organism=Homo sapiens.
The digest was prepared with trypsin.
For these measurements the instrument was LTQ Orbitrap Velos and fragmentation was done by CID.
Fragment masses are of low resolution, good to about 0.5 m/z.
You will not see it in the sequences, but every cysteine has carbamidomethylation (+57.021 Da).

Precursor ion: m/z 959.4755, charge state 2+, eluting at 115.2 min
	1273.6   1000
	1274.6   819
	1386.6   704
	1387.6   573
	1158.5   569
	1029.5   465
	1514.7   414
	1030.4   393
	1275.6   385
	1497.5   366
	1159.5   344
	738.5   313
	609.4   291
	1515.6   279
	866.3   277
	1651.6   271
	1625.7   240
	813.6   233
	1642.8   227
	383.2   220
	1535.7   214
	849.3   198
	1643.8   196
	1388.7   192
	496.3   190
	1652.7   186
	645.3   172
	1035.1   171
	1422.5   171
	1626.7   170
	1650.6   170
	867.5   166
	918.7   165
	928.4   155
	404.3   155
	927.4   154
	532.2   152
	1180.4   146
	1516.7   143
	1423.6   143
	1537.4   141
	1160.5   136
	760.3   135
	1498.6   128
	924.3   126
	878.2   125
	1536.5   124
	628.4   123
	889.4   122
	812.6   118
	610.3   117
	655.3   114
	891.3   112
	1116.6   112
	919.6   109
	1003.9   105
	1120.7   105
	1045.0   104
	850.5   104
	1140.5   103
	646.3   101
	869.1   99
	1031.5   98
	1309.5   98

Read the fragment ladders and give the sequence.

Since the precursor at m/z 959.4755 has charge 2+, its neutral mass is 1916.936 Da.

The y series is read from the C-terminus and starts from water plus a proton (19.018):
y? 383.2: +364.2 = a gap that this step does not resolve
y? 496.3: +113.1 = L/I
y? 609.4: +113.1 = L/I
y? 738.5: +129.1 = E
y? 1029.5: +291.0 = a gap (could be C(+57.02) + M, or K/Q + Y, in either order)
y? 1158.5: +129.0 = E
y? 1273.6: +115.1 = D
y? 1386.6: +113.0 = L/I
y? 1514.7: +128.1 = K/Q
y? 1642.8: +128.1 = K/Q
Delta (MH+ - last y): 275.1 = a gap (could be C(+57.02) + D, or F + K/Q, or K/Q + M(+15.99), in either order)

b series, N-terminal end first, starting from the mass of a proton (1.007):
b? 532.2: +531.2 = a gap that this step does not resolve
b? 645.3: +113.1 = L/I
b? 760.3: +115.0 = D
b? 889.4: +129.1 = E
b? 1180.4: +291.0 = a gap (could be C(+57.02) + M, or K/Q + Y, in either order)
b? 1309.5: +129.1 = E
b? 1422.5: +113.0 = L/I
b? 1535.7: +113.2 = L/I
b? 1650.6: +114.9 = D
Delta (MH+ - H2O - last b): 249.3 = a gap that this step does not resolve

Combined: <gap 275.1>(K/Q)(K/Q)LDE<gap 291.0>ELLD<gap 249.3>. These steps give only the mass of each gap. Mass does not tell L from I, so L stands for either.

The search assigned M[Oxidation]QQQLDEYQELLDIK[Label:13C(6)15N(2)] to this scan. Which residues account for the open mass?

M[Oxidation]Q weighs 275.094, for the gap of 275.1.
YQ weighs 291.122, for the gap of 291.0.
IK[Label:13C(6)15N(2)] weighs 249.193, for the gap of 249.3.
The peptide's calculated mass is 1916.928 Da.

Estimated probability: 99%
Fragment matches:
y10: 1273.6
y10 iso1: 1274.6
y11: 1386.6
y11 iso1: 1387.6
y9: 1158.5
y8: 1029.5
y12: 1514.7
y9 iso1: 1159.5
y6: 738.5
y5: 609.4
y12 iso1: 1515.6
y13: 1642.8
y3: 383.2
b12: 1535.7
y13 iso1: 1643.8
y4: 496.3
b5: 645.3
b11: 1422.5
b13: 1650.6
b4: 532.2
b9: 1180.4
b11 iso1: 1423.6
b6: 760.3
b12 iso1: 1536.5
b7: 889.4
y5 iso1: 610.3
y9-H2O: 1140.5
b10: 1309.5